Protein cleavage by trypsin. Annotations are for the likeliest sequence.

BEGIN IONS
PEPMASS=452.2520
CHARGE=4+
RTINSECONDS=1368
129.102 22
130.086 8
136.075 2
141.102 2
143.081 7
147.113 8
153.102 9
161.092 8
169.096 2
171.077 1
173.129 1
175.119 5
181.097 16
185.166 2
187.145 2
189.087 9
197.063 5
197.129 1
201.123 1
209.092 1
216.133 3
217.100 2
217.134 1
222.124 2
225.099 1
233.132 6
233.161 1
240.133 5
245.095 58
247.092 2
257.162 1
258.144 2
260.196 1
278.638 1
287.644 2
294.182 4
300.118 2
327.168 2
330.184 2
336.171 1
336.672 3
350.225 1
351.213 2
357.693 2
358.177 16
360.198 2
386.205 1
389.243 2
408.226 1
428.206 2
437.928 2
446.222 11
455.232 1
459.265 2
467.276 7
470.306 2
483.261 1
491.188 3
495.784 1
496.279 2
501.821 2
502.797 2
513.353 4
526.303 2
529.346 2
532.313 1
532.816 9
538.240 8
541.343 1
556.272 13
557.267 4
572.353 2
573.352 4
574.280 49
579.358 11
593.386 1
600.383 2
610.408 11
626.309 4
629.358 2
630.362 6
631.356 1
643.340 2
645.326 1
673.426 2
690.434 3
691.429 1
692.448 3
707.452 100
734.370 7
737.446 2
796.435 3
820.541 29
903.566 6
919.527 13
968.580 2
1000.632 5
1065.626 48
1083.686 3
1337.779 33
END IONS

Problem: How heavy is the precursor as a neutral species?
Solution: The calculation (m/z − 1.00728) × 4 returns 1804.979 Da.

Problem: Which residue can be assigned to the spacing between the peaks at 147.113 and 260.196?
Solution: A difference of 113.083 is observed; it matches leucine or isoleucine (L/I), residue mass 113.084.

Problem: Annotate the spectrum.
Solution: 707.452 [y6], 245.095 [internal-PM[Oxidation]], 574.280 [b5], 820.541 [y7], 129.102 [y1-H2O], 358.177 [internal-PM[Oxidation]I], 556.272 [b5-H2O], 610.408 [y5], 446.222 [b4], 532.816 [y9²⁺], 189.087 [b2], 147.113 [y1], 161.092 [a2], 130.086 [y1-NH3], 240.133 [internal-EK-H2O], 1000.632 [y9-CH4SO], 513.353 [y4], 690.434 [y6-NH3], 141.102 [internal-PA-CO], 428.206 [b4-H2O], 351.213 [internal-PPR], 217.100 [internal-PM[Oxidation]-CO], 300.118 [b3-H2O], 258.144 [internal-EK], 287.644 [b5²⁺], 327.168 [b6-H2O²⁺], 169.096 [internal-PA], 260.196 [y2], 593.386 [y5-NH3], 171.077 [b2-H2O], 386.205 [internal-EKQ], 257.162 [internal-KQ], 278.638 [b5-H2O²⁺], 455.232 [internal-PM[Oxidation]IP], 336.171 [b6²⁺]

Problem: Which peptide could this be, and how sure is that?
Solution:
  STEKQPAPM[Oxidation]IPPRPLK 0.90

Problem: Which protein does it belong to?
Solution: Altered inheritance of mitochondria protein 21 (SMACR_03393, A0A8S8ZTY2), residues 17 to 32.